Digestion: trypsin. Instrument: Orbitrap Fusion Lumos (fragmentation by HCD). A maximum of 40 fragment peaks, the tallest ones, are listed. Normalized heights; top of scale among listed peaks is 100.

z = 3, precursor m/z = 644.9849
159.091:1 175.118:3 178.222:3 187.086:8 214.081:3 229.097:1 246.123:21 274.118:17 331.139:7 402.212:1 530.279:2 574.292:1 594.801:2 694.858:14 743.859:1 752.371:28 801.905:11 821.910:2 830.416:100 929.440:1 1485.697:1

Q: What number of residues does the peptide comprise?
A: Number of residues: 17.

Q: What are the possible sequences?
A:
* SWGVDVTELSREQAAER	almost certain

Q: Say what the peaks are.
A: y15++ = 830.416; y13++ = 752.371; a2 = 246.123; b2 = 274.118; y12++ = 694.858; y14++ = 801.905; b3 = 331.139; y1 = 175.118; y9++ = 530.279; y10++ = 594.801; y15-NH3++ = 821.910; y8-NH3 = 929.440; y5 = 574.292; imm(W) = 159.091; y13-NH3++ = 743.859

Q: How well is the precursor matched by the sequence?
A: Compared with the calculated m/z (644.9852), the error amounts to -0.4 ppm.

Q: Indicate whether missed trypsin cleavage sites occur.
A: n = 1; after R11.